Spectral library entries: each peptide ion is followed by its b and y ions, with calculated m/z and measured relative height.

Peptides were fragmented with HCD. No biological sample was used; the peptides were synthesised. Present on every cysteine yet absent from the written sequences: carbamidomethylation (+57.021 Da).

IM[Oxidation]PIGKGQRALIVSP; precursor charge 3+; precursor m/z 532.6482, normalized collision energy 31
116.071: 100.00 <y1>
203.103: 65.19 <y2>
261.127: 37.38 <b2>
358.180: 1.88 <b3>
471.264: 4.12 <b4>
534.803: 2.94 <b10^2+>
563.341: 1.12 <y11^2+>
591.345: 20.15 <b11^2+>
647.887: 24.55 <b12^2+>
668.409: 11.58 <y13^2+>
697.421: 11.93 <b13^2+>
740.937: 7.33 <b14^2+>
741.927: 2.07 <y14^2+>
940.557: 0.95 <y9>
1125.674: 2.96 <y11>
1181.682: 1.07 <b11>
1294.766: 0.98 <b12>

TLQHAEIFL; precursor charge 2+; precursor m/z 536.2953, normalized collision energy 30
132.102: 39.82 <y1>
215.139: 3.74 <b2>
279.170: 45.00 <y2>
392.254: 1.47 <y3>
397.214: 4.87 <b7^2+>
480.257: 9.46 <b4>
551.294: 13.73 <b5>
680.336: 81.64 <b6>
793.420: 100.00 <b7>
857.452: 2.15 <y7>
940.489: 32.20 <b8>

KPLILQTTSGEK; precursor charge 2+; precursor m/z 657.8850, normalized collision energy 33
147.113: 28.27 <y1>
226.155: 34.35 <b2>
276.155: 5.47 <y2>
333.177: 17.16 <y3>
339.239: 29.83 <b3>
347.237: 1.50 <b6^2+>
420.209: 20.65 <y4>
452.323: 35.62 <b4>
521.257: 18.46 <y5>
565.407: 11.76 <b5>
584.832: 3.51 <b11^2+>
593.838: 47.53 <y11^2+>
622.304: 39.75 <y6>
693.466: 5.59 <b6>
750.363: 41.21 <y7>
794.513: 3.82 <b7>
863.447: 100.00 <y8>
895.561: 4.24 <b8>
976.531: 71.53 <y9>
982.593: 4.47 <b9>
1039.615: 5.00 <b10>
1089.615: 56.59 <y10>
1168.657: 16.11 <b11>
1186.668: 86.91 <y11>

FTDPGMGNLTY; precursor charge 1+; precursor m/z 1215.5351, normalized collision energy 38
182.081: 28.83 <y1>
249.123: 33.13 <b2>
283.129: 55.76 <y2>
364.150: 100.00 <b3>
461.203: 11.77 <b4>
518.225: 58.98 <b5>
649.265: 28.32 <b6>
706.286: 32.79 <b7>
820.329: 16.98 <b8>
852.392: 31.13 <y8>

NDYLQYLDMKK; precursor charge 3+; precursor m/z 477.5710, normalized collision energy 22
147.113: 5.31 <y1>
203.628: 1.99 <y3^2+>
230.077: 23.82 <b2>
261.141: 4.26 <y4^2+>
317.683: 7.89 <y5^2+>
393.140: 12.05 <b3>
399.215: 38.72 <y6^2+>
406.248: 6.88 <y3>
463.244: 54.79 <y7^2+>
506.225: 4.68 <b4>
519.786: 85.60 <y8^2+>
521.275: 22.22 <y4>
601.318: 100.00 <y9^2+>
658.831: 65.58 <y10^2+>
797.423: 20.14 <y6>
925.481: 8.71 <y7>

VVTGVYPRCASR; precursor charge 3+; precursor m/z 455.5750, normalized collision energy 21
199.144: 9.93 <b2>
300.192: 0.79 <b3>
504.756: 2.23 <y8^2+>
533.267: 12.98 <y9^2+>
583.790: 100.00 <y10^2+>
633.325: 10.10 <y11^2+>

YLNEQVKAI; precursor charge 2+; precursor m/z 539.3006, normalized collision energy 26
132.102: 14.34 <y1>
203.139: 18.07 <y2>
277.155: 42.55 <b2>
331.234: 26.93 <y3>
391.198: 8.45 <b3>
401.227: 7.64 <y7^2+>
430.302: 10.58 <y4>
457.769: 8.29 <y8^2+>
473.753: 8.54 <b8^2+>
520.240: 3.45 <b4>
558.361: 13.68 <y5>
648.299: 5.10 <b5>
687.404: 17.00 <y6>
747.367: 12.55 <b6>
801.446: 100.00 <y7>
875.462: 4.00 <b7>
914.531: 14.37 <y8>
946.499: 10.29 <b8>

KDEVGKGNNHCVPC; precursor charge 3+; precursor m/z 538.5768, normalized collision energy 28
179.048: 14.07 <y1>
244.129: 2.06 <b2>
276.101: 100.00 <y2>
373.172: 1.26 <b3>
375.170: 1.54 <y3>
472.240: 1.83 <b4>
529.262: 0.65 <b5>
540.265: 5.81 <b10^2+>
543.234: 0.18 <y9^2+>
571.745: 0.38 <y10^2+>
620.280: 22.41 <b11^2+>
621.279: 3.58 <y11^2+>
657.357: 0.86 <b6>
669.815: 59.52 <b12^2+>
685.801: 1.06 <y12^2+>
718.341: 2.44 <b13^2+>
743.314: 3.02 <y13^2+>
942.464: 0.27 <b9>
957.367: 0.29 <y8>
1079.523: 0.49 <b10>

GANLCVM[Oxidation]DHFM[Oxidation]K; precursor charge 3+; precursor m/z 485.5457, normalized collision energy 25
129.066: 29.64 <b2>
147.113: 3.73 <y1>
243.109: 20.04 <b3>
289.641: 0.82 <y4^2+>
294.148: 4.72 <y2>
347.155: 0.65 <y5^2+>
356.193: 5.73 <b4>
420.673: 7.59 <y6^2+>
441.217: 4.11 <y3>
470.207: 32.69 <y7^2+>
550.222: 100.00 <y8^2+>
578.276: 3.79 <y4>
606.764: 67.77 <y9^2+>
663.786: 78.86 <y10^2+>
693.302: 5.68 <y5>
840.338: 10.66 <y6>
939.406: 8.46 <y7>
1099.437: 9.04 <y8>

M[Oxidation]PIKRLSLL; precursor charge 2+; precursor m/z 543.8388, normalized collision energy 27
132.102: 27.66 <y1>
245.095: 25.20 <b2>
245.186: 21.56 <y2>
332.218: 4.67 <y3>
358.180: 33.37 <b3>
378.233: 3.28 <b6^2+>
445.302: 3.55 <y4>
470.321: 59.57 <y8^2+>
478.292: 100.00 <b8^2+>
486.274: 3.99 <b4>
601.403: 34.08 <y5>
642.376: 7.07 <b5>
729.498: 79.64 <y6>
755.460: 6.68 <b6>
842.582: 52.00 <y7>
939.635: 59.52 <y8>
955.576: 7.86 <b8>

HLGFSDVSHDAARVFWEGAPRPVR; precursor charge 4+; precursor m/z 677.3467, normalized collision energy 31
175.119: 6.73 <y1>
186.124: 2.53 <y3^2+>
251.150: 52.93 <b2>
308.172: 4.36 <b3>
376.730: 20.72 <y7^2+>
455.240: 1.93 <b4>
537.967: 12.37 <y14^3+>
576.309: 1.52 <y15^3+>
621.996: 1.57 <y16^3+>
651.006: 2.11 <y17^3+>
657.299: 3.09 <b6>
684.029: 14.06 <y18^3+>
722.371: 4.60 <y19^3+>
751.382: 11.61 <y20^3+>
779.382: 1.92 <b21^3+>
800.405: 9.27 <y21^3+>
806.447: 4.22 <y14^2+>
819.412: 100.00 <y22^3+>
820.402: 38.77 <b15^2+>
857.107: 26.22 <y23^3+>
977.963: 2.83 <b17^2+>
1095.485: 2.68 <b10>

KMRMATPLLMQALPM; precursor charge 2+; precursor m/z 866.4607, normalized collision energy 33
247.111: 100.00 <y2>
465.257: 9.19 <b8^2+>
521.799: 23.61 <b9^2+>
587.319: 14.25 <b10^2+>
651.348: 27.34 <b11^2+>
686.867: 42.16 <b12^2+>
719.369: 6.63 <b6>
743.409: 9.75 <b13^2+>
929.506: 7.30 <b8>
1042.590: 12.62 <b9>
1173.630: 10.13 <b10>
1372.726: 7.79 <b12>
1485.810: 22.81 <b13>

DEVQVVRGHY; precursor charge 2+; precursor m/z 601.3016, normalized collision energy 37
182.081: 4.06 <y1>
245.077: 100.00 <b2>
319.140: 9.70 <y2>
344.145: 10.95 <b3>
365.703: 0.87 <y6^2+>
376.162: 7.84 <y3>
429.733: 2.49 <y7^2+>
442.235: 0.07 <b8^2+>
472.204: 2.53 <b4>
479.267: 1.72 <y8^2+>
510.765: 0.10 <b9^2+>
532.263: 6.45 <y4>
571.272: 1.00 <b5>
631.331: 14.86 <y5>
730.399: 19.57 <y6>
826.442: 1.46 <b7>
858.458: 19.96 <y7>
883.463: 1.82 <b8>
957.526: 5.99 <y8>
1020.522: 0.56 <b9>
1086.569: 0.09 <y9>

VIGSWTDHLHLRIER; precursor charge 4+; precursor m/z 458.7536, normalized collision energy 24
175.119: 0.57 <y1>
213.160: 6.59 <b2>
270.181: 0.55 <b3>
343.719: 0.27 <y5^2+>
358.549: 0.55 <y8^3+>
396.891: 0.19 <y9^3+>
412.248: 0.97 <y6^2+>
417.246: 0.20 <y3>
430.574: 1.01 <y10^3+>
468.791: 1.43 <y7^2+>
492.600: 6.99 <y11^3+>
521.611: 4.74 <y12^3+>
537.320: 5.32 <y8^2+>
540.618: 100.00 <y13^3+>
578.313: 18.77 <y14^3+>
594.833: 4.57 <y9^2+>
645.357: 9.01 <y10^2+>
708.381: 0.21 <b12^2+>
738.397: 3.23 <y11^2+>
781.913: 0.90 <y12^2+>
810.424: 1.75 <y13^2+>